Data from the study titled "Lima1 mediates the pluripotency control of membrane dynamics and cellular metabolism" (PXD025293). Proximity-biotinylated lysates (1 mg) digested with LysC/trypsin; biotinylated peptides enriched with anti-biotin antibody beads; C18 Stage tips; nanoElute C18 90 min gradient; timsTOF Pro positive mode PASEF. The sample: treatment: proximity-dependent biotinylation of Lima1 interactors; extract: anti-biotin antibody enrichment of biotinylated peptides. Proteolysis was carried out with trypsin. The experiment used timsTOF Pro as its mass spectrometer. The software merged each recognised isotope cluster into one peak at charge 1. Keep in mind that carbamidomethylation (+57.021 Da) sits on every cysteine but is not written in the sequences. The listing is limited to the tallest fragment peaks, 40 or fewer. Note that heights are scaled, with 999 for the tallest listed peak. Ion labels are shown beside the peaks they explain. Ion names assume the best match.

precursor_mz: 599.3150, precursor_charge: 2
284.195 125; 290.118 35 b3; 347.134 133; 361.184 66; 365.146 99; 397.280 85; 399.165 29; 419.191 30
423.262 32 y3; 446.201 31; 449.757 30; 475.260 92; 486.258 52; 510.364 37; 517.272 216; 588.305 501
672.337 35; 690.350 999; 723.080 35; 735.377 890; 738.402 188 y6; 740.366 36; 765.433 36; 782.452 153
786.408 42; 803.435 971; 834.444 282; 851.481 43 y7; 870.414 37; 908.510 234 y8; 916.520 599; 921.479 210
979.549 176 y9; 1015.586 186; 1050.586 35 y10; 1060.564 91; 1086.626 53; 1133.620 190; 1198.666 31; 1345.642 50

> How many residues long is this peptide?
The peptide is 11 residues long.

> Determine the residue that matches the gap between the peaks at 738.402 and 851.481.
That is a gap of 113.079, so it matches leucine or isoleucine (L/I) (residue mass 113.084).

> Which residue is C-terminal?
That is lysine (K).

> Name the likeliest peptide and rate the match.
M[Oxidation]AAGISVELYK 99%

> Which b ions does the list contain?
b3.

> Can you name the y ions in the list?
y3, y6, y7, y8, y9 and y10.

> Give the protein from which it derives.
Retinoid-inducible serine carboxypeptidase (Scpep1, Q920A5), residues 172 to 182.